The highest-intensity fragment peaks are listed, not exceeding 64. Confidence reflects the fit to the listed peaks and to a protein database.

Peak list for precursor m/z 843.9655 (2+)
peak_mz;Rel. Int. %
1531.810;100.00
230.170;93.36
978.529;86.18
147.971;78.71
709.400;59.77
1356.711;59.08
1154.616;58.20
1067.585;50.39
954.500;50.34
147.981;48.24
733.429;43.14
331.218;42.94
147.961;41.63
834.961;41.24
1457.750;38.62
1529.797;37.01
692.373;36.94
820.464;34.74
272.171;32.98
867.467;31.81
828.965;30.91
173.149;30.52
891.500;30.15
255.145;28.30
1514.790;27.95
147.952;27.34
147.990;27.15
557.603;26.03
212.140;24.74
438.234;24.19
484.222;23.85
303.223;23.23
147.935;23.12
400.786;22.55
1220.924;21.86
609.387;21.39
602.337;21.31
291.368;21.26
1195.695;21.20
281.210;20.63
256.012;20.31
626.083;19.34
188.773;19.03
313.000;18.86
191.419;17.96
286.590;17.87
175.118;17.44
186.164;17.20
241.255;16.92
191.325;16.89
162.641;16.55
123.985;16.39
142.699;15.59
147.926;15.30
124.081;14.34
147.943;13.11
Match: [TMT6plex]-TTTSLSASPPVGSPR (prob. 99%)
Modifications: a TMT 6/10/11-plex tag on the N-terminus; Formula: C69[13C]4H124N19[15N]O25; Calculated mass: 1685.9151 Da; Order not fixed by the main ion series: P9-S13
Explained peaks: intact tag = 230.170, b8 = 978.529, y7 = 709.400, y14 = 1356.711, y12 = 1154.616, y11 = 1067.585, y10 = 954.500, b5 = 733.429, b1 = 331.218, precursor-H2O++ = 834.961, y7-NH3 = 692.373, b6 = 820.464, y2 = 272.171, y9 = 867.467, b7 = 891.500, y2-NH3 = 255.145, internal PPVGS = 438.234, a1 = 303.223, b4-H2O = 602.337, y1 = 175.118

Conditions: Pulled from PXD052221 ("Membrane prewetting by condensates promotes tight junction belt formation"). Sampled organism(s): Canis lupus familiaris. Conditions of this sample: strain: MDCK-II. The digestion used trypsin. MS used: Orbitrap Fusion Lumos.